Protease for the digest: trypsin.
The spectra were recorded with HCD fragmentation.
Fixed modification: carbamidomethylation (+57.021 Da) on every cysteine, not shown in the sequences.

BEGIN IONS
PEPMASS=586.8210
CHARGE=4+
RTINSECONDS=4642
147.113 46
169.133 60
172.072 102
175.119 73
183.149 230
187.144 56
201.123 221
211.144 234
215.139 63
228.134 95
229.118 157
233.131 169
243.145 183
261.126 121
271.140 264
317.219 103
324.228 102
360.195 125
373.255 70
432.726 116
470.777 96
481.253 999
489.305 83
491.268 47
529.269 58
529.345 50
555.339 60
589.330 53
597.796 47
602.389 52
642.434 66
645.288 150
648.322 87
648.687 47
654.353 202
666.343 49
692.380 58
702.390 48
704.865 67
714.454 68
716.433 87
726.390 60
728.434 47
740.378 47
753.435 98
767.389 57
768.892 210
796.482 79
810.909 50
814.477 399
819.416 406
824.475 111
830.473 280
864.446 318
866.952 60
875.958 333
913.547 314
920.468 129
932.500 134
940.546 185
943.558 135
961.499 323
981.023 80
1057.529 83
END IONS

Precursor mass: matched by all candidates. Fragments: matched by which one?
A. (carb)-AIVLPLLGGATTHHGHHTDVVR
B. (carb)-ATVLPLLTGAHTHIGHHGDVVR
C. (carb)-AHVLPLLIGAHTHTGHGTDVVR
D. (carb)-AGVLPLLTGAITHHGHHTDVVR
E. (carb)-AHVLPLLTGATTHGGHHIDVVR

D, peptide (carb)-AGVLPLLTGAITHHGHHTDVVR.

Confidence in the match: very high
What each peak is:
y1 175.119
y3 373.255
y5 589.330
y6 726.390
y8 920.468
y9 1057.529
y9^2 529.269
y10^2 597.796
y11^2 648.322
y12^2 704.865
y13^2 740.378
y14^2 768.892
y15^2 819.416
y16^2 875.958
y17^2 932.500
y18^2 981.023
y18^3 654.353
b2 172.072
b3 271.140
y15-NH3^2 810.909
y16-H2O^2 866.952
a3 243.145
internal LPL 324.228
Apparently also in the isolation window: DLINNLGTIAK, 2+, precursor 586.34. Ions: y1 147.113, b2 229.118, y5 489.305, y6 602.389, y7 716.433, y8 830.473, y9 943.558